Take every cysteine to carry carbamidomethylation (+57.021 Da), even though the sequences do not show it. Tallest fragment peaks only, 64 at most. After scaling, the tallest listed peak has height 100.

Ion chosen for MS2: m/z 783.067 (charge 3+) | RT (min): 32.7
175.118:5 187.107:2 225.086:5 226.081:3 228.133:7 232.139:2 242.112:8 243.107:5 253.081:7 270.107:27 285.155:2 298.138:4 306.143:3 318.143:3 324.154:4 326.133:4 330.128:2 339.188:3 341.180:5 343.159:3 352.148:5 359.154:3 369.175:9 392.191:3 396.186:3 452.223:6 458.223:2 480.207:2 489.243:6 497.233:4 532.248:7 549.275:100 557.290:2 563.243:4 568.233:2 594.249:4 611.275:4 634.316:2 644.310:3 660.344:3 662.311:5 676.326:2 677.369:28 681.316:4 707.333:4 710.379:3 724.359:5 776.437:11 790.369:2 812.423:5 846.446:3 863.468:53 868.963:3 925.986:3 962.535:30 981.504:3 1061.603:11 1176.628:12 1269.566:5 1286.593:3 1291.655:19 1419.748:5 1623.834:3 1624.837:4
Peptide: (+26.02)-QDVQNLGFKDDVVSVKPGYGR
Certainty: 65%
Not ruled out: none found
Precursor neutral mass: 2346.179 Da
Peaks accounted for:
* 549.275 = y5
* 863.468 = y8
* 962.535 = y9
* 677.369 = y6
* 270.107 = b2
* 1291.655 = y12
* 1176.628 = y11
* 1061.603 = y10
* 776.437 = y7
* 369.175 = b3
* 242.112 = a2
* 532.248 = y5-NH3
* 228.133 = internal VQ
* 253.081 = b2-NH3
* 452.223 = y4
* 341.180 = a3
* 1419.748 = y13
* 243.107 = internal QN
* 1269.566 = b11-NH3
* 812.423 = y15^2
* 352.148 = b3-NH3
* 175.118 = y1
* 724.359 = b6
* 594.249 = b5-NH3
* 611.275 = b5
* 497.233 = b4
* 1624.837 = y15 M+1
* 707.333 = b6-NH3
* 660.344 = y6-NH3
* 1623.834 = y15
* 318.143 = internal PGY
* 846.446 = y8-NH3
* 868.963 = y16^2
* 1286.593 = b11
* 710.379 = y13^2
* 343.159 = internal DVQ
* 359.154 = internal KDD
* 339.188 = y6^2
* 981.504 = y18-NH3^2
* 925.986 = y17^2
* 330.128 = internal DDV
* 458.223 = internal KDDV
* 480.207 = b4-NH3
* 285.155 = internal NLG
* 232.139 = y2
* 187.107 = internal VS

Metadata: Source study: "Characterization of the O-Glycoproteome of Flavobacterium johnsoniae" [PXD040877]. Taxon: Flavobacterium johnsoniae UW101. Peptides were produced with trypsin as the protease. The instrument was Orbitrap Fusion Lumos.